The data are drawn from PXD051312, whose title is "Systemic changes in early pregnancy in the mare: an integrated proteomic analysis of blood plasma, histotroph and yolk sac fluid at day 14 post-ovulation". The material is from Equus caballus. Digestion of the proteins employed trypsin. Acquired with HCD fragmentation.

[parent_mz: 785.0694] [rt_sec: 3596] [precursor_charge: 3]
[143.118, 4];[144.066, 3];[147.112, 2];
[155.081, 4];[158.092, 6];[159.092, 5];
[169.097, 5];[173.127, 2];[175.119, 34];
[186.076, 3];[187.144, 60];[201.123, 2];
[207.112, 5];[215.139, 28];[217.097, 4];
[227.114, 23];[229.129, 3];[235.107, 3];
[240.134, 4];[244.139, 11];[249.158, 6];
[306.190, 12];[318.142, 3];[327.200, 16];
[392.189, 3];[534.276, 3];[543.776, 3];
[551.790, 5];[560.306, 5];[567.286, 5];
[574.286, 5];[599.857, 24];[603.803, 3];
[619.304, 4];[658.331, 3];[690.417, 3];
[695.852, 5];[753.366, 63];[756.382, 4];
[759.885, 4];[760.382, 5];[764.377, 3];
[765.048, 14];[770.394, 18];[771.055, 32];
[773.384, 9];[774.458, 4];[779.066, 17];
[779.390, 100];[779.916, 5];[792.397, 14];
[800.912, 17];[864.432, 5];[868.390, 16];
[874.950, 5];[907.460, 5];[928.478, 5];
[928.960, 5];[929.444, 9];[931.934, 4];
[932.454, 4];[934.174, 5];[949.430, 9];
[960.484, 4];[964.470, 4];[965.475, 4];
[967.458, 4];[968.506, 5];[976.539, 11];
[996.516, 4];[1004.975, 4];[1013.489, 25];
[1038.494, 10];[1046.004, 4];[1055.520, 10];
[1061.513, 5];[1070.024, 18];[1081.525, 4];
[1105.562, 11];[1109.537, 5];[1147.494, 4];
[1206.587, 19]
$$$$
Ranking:
1. SRPRRETTYPAAVDWSAYAR (0.90)
Chemical formula: C103H157N33O31; Theoretical neutral mass: 2352.1723 Da; Intensity explained: 49%; Bonds covered: 11 of 19; From protein: CN hydrolase domain-containing protein (A0A9L0RVT4); Protein's organism: Equus caballus; Order not shown by the fragments: S1-R2, P3-R4, E6-Y9, S16-A19
What each peak is: 158.092 y1-NH3+, 159.092 imm W, 169.097 int(PA), 175.119 y1+, 207.112 int(AY-CO), 227.114 b2-NH3+, 229.129 y2-NH3+, 235.107 int(AY), 240.134 int(PAA), 244.139 b2+, 327.200 b5++, 392.189 y3-NH3+, 567.286 y5+, 603.803 y11++, 753.366 y6+, 779.066 precursor-H2O+++, 779.390 precursor-NH3+++, 792.397 b14-NH3++, 800.912 b14++, 868.390 y7+, 928.960 y16++, 964.470 b17-NH3++, 967.458 y8+, 1038.494 y9+, 1046.004 b18-NH3++, 1055.520 y18++, 1081.525 b19-NH3++, 1109.537 y10+, 1206.587 y11+